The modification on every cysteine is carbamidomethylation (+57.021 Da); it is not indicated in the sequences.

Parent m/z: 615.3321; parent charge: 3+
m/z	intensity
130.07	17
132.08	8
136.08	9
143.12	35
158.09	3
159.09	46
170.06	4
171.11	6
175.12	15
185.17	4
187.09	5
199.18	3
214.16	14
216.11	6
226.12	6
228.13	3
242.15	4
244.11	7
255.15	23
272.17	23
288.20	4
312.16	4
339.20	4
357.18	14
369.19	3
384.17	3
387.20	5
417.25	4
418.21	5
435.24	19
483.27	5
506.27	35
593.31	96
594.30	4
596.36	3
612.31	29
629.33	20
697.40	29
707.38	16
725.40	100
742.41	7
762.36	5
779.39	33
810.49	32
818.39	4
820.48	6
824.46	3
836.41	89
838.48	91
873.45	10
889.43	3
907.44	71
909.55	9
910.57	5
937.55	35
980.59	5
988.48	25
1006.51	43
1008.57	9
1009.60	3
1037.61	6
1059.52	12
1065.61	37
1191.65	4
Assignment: ETRPQLIVAGWSAYPR
P(correct): 0.99
Modifications: none
Elemental formula: C84H130N24O23
Calculated monoisotopic mass: 1842.9741 Da
Share of listed intensity explained: 84%
Residues whose order the peaks leave open: E1-R3, P4-Q5
Annotated peaks:
725.40,b6
593.31,y5
838.48,b7
836.41,y7
907.44,y8
159.09,imm W
1006.51,y9
1065.61,b10
506.27,y4
143.12,internal-VA-CO
937.55,b8
779.39,y6
810.49,a7
612.31,b5
697.40,a6
255.15,y2-NH3
272.17,y2
435.24,y3
707.38,b6-H2O
175.12,y1
214.16,internal-QL-CO
136.08,imm Y
244.11,internal-GW
171.11,internal-VA
1037.61,a10
216.11,internal-GW-CO
226.12,internal-PQ
762.36,y6-NH3
483.27,internal-TRPQ
387.20,b3
418.21,y3-NH3
242.15,internal-QL
594.30,b5-H2O
818.39,y7-H2O
339.20,internal-PQL
889.43,y8-H2O
228.13,internal-VAG
369.19,b3-H2O
158.09,y1-NH3

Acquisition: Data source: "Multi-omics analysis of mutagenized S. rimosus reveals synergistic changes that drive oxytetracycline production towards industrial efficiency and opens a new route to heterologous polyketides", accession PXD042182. Origin (species): Streptomyces rimosus subsp. rimosus. Experimental condition: material: cells. enzyme=trypsin. Instrument: Q Exactive HF. Processing: isotope clusters collapsed and converted to charge 1; other peaks left as measured.